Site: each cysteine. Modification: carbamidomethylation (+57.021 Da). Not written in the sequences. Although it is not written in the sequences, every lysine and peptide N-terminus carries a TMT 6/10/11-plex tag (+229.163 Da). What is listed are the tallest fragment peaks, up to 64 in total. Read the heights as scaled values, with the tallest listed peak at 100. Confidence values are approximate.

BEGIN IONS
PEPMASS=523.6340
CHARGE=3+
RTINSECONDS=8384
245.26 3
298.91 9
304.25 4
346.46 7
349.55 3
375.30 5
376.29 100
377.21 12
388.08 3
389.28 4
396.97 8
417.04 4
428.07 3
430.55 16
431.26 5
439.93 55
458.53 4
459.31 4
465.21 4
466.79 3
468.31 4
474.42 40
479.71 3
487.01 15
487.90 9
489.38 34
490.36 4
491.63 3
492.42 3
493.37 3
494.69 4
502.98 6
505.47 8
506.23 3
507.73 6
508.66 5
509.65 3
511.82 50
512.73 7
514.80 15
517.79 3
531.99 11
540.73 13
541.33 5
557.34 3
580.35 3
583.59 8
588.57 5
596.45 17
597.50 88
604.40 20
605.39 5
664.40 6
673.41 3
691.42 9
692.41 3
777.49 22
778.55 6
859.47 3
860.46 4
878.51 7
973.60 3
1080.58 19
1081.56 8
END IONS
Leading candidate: YVGDITSDIK - confident, 99%
Protein's organism: Mus musculus
Precursor neutral mass: 1567.880 Da
Order taken from the database: Y1-D4
Ion assignments: y1+ 376.29 | y1+ iso1 377.21 | b5++ 389.28 | y5++ 396.97 | b6++ 439.93 | b7-H2O++ 474.42 | y2+ 489.38 | y2+ iso1 490.36 | b8-H2O++ 531.99 | b8++ 540.73 | b9++ 597.50 | y3+ 604.40 | y3+ iso1 605.39 | b4+ 664.40 | y4-H2O+ 673.41 | y4+ 691.42 | y4+ iso1 692.41 | b5+ 777.49 | b5+ iso1 778.55 | b6-H2O+ 860.46 | b6+ 878.51 | b8+ 1080.58 | b8+ iso1 1081.56

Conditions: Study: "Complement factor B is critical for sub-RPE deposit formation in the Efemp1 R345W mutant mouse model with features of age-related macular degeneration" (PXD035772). The sample originates from Mus musculus. Peptides were generated by digestion with trypsin. Measured on Orbitrap Fusion Lumos (CID). Fragment masses are of low resolution, good to about 0.5 m/z.